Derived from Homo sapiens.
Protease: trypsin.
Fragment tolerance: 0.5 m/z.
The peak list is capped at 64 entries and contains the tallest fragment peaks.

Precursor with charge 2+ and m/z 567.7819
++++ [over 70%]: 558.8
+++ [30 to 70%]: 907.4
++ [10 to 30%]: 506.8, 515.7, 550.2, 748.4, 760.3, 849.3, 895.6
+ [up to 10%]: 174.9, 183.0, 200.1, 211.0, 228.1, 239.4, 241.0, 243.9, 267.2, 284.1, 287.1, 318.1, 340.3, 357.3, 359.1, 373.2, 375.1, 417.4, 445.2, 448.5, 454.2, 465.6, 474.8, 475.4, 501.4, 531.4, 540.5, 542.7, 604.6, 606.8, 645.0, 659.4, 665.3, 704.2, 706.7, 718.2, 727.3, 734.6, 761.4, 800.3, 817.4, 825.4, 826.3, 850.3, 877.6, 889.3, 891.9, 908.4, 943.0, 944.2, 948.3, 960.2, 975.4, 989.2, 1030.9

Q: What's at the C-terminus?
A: Arginine, i.e. R.

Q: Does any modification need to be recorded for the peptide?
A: Yes, namely oxidation on M3 and methylation on E8.

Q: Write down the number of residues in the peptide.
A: Residues: 9.

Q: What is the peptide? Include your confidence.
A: {"NIM[+15.9949]TQNVE[+14.0157]R": 0.90}

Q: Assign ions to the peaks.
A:
200.1 a2
228.1 b2
318.1 y2
375.1 b3
445.2 y7-H2O++
531.4 y4
558.8 precursor-H2O++
659.4 y5
760.3 y6
761.4 y6 isotope
800.3 b7-NH3
817.4 b7
907.4 y7
908.4 y7 isotope

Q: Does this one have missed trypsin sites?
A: It has none.

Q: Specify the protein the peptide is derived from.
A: Vesicle-associated membrane protein 8 (VAMP8, Q9BV40), residues 25 to 33.

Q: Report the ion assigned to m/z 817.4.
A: At m/z 817.4 the ion is b7, which denotes the first 7 residues (NIMTQNV), charge 1+.

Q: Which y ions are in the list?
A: y2, y4, y5, y6 and y7.